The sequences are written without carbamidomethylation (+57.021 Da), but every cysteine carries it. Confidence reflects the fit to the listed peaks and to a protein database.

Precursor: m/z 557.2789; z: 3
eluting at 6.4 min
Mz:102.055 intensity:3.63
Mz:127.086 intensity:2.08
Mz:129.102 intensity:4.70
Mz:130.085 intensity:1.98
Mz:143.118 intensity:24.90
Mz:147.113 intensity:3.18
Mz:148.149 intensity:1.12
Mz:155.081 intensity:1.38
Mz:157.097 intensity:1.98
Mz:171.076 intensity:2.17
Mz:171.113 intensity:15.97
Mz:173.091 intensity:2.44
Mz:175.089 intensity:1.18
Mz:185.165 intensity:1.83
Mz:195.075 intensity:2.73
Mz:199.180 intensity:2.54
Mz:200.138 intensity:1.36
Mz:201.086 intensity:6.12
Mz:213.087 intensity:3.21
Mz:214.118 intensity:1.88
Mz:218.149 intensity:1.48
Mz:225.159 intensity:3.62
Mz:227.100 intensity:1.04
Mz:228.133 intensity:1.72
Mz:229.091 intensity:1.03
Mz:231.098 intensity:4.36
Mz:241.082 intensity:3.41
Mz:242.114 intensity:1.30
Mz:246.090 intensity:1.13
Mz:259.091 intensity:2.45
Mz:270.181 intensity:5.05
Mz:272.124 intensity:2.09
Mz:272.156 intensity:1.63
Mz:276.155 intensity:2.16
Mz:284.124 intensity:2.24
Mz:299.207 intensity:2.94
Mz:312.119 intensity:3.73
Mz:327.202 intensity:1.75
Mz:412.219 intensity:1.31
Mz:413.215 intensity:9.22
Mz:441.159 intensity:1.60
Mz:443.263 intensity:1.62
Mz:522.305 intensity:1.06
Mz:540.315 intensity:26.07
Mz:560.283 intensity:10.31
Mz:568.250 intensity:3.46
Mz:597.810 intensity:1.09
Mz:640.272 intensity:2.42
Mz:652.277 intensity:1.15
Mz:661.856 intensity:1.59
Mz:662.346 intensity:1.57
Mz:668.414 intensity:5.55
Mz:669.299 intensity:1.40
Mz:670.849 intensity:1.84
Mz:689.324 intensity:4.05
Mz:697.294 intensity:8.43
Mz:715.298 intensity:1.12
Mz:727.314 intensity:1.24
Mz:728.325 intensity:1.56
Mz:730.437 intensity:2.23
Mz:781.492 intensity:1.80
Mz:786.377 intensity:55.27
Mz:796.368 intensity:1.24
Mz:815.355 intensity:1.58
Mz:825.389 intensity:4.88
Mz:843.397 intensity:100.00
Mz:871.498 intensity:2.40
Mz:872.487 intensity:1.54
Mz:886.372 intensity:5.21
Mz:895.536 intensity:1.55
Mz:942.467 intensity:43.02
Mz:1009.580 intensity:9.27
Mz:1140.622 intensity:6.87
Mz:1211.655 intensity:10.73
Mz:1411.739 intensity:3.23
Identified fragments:
147.113  y1 +K
218.149  y2 +A
443.263  y4 +PQ
540.315  y5 +P
668.414  y6 +K
781.492  y7 +L
895.536  y8 +N
1009.580  y9 +N
1140.622  y10 +M
1211.655  y11 +A
670.849  y12++ +E
1411.739  y13 +A
259.091  b2 +EE
129.102  y1-H2O
130.085  y1-NH3
200.138  y2-H2O
661.856  y12-H2O++
662.346  y12-NH3++
241.082  b2-H2O
312.119  b3-H2O
441.159  b4-H2O
102.055  a1
231.098  a2
272.124  int(AEA)
Top candidate: EEAEAMNNLKPPQAK
Match confidence: near certain
PTMs: none; Formula: C70H116N20O25S; Calculated monoisotopic mass: 1668.8141 Da; Bonds covered: 12 of 14; Neutral mass: 1668.815 Da; Residues whose order the peaks leave open: P12-Q13

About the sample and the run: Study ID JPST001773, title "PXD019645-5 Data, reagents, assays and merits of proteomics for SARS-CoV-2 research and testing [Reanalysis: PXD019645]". The enzyme used for digestion was trypsin. Data were collected on Orbitrap Fusion Lumos.